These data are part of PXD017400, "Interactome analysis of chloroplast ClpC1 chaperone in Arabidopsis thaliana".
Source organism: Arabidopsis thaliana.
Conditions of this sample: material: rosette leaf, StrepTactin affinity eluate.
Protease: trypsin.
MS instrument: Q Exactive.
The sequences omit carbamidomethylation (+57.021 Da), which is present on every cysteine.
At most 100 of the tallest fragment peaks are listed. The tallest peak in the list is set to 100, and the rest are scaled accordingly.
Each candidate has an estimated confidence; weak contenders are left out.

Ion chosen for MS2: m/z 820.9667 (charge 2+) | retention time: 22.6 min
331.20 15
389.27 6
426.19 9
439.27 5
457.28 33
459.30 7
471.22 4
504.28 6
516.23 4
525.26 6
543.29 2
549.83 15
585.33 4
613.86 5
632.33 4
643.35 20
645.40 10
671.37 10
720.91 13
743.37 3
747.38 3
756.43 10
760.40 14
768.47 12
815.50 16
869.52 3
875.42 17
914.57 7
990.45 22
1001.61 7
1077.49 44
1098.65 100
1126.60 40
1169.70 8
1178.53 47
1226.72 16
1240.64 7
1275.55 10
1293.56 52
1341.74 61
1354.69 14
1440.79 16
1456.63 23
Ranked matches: {"VTVN(deam)GAPSVGISVKPSK": "99%"}
Formula: C72H125N19O24
Calculated monoisotopic mass: 1639.9145 Da
Error: +2.7 ppm
Matched intensity: 43%
Bonds covered: 11 of 16
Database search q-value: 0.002
Precursor neutral mass: 1639.919 Da
Order not fixed by the main ion series: V1-T2, G10-I11, S12-V13, P15-K17
Identified fragments:
331.20: y3
459.30: y4
525.26: b6-H2O
543.29: b6
549.83: y11 2+
613.86: y13 2+
645.40: y6
671.37: y14 2+
720.91: y15 2+
815.50: y8
914.57: y9
1001.61: y10
1098.65: y11
1169.70: y12
1226.72: y13
1341.74: y14
1440.79: y15